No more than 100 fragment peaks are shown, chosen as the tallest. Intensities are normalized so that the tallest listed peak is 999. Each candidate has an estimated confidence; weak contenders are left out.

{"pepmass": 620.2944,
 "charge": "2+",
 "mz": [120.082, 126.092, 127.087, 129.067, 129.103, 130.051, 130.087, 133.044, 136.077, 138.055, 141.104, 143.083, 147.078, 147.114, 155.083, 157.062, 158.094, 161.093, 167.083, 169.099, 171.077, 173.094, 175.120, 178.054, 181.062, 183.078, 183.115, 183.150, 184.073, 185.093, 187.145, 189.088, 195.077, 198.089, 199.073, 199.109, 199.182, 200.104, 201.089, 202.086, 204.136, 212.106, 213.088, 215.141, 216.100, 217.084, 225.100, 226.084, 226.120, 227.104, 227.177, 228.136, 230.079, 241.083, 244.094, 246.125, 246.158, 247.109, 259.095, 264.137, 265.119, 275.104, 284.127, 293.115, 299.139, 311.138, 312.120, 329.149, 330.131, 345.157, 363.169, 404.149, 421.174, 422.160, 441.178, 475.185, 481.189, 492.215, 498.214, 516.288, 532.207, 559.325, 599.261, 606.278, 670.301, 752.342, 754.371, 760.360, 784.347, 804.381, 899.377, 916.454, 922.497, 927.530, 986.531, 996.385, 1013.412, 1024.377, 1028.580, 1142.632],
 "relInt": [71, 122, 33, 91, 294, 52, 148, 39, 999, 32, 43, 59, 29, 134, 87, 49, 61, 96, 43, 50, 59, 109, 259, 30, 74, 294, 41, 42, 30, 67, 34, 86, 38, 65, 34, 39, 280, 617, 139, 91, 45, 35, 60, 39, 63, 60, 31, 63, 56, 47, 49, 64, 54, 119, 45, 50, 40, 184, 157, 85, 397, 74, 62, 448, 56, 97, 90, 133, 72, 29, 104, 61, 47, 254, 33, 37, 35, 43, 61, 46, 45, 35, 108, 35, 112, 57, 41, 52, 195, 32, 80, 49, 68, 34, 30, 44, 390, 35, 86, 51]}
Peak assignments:
* 175.12 = y1+
* 498.21 = y3+
* 599.26 = y4+
* 670.30 = y5+
* 784.35 = y6+
* 899.38 = y7+
* 1013.41 = y8+
* 227.18 = b2+
* 158.09 = y1-NH3+
* 481.19 = y3-NH3+
* 441.18 = y7-H2O++
* 996.39 = y8-NH3+
* 199.18 = a2+
* 133.04 = imm C(cam)
* 136.08 = imm Y
Top hit: IINDNATYC(+57.02)R
P(correct): 0.99
Modified residues: carbamidomethylation on C9; Monoisotopic mass: 1238.5714 Da; Precursor mass error: +2.3 ppm; Share of listed intensity explained: 27%; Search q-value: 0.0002; Protein: Nucleolar protein 56 (NOP56, O00567); Order not fixed by the main ion series: Y8-C9

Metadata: Organism(s): Homo sapiens. Proximity-labelling proteomics to find proteins interacting with the Kv1.3 potassium channel in Jurkat T cells. TurboID was fused to the N or C terminus of Kv1.3, or to a C-terminal fusion lacking the PDZ-binding motif, and stably expressed. Biotinylated proteins (streptavidin pull-down) and whole-cell proteomes were compared with untransduced control cells (n=3 per group). The sample: strain: Jurkat clone E6-1; material: cells; medium: RPMI-1640 with 10% FBS. Proteins were digested with trypsin. Instrument for these spectra: Q Exactive. Charge deconvolution was applied to those fragments whose charge was readable.